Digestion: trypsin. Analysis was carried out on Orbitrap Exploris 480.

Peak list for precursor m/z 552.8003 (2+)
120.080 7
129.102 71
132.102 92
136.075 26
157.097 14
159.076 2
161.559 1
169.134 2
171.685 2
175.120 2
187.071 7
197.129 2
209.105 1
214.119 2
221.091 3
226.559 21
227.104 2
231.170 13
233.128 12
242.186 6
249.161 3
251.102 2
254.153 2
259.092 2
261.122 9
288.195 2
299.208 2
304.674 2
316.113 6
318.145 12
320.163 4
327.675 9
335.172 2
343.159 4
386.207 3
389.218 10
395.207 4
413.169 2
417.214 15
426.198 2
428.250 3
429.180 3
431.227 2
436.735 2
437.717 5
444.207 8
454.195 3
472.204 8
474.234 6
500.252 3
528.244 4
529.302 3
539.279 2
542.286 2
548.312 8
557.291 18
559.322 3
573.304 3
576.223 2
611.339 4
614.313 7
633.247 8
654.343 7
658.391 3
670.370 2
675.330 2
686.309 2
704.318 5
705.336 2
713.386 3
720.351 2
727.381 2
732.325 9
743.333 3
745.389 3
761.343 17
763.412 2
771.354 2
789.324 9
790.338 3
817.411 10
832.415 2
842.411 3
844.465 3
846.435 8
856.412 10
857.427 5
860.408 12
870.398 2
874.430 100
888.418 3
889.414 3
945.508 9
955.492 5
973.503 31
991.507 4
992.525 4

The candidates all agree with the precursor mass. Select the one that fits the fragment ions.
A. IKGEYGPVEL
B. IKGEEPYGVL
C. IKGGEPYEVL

Candidate B. How many b and y ions does each candidate match? 8 for A, 15 for B and 9 for C.

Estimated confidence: near certain
Ion assignments:
132.102: y1
231.170: y2
288.195: y3
548.312: y5
991.507: y9
242.186: b2
299.208: b3
428.250: b4
557.291: b5
654.343: b6
327.675: b6++
817.411: b7
874.430: b8
437.717: b8++
973.503: b9
539.279: b5-H2O
856.412: b8-H2O
955.492: b9-H2O
529.302: a5
846.435: a8
945.508: a9
129.102: int. GV-CO
157.097: int. GV
159.076: int. GE-CO
187.071: int. GE
221.091: int. YG
227.104: int. EP
233.128: int. PY-CO
259.092: int. EE
261.122: int. PY
316.113: int. GEE
318.145: int. PYG
320.163: int. YGV
413.169: int. GEEP
417.214: int. PYGV
444.207: int. KGEE
136.075: imm. Y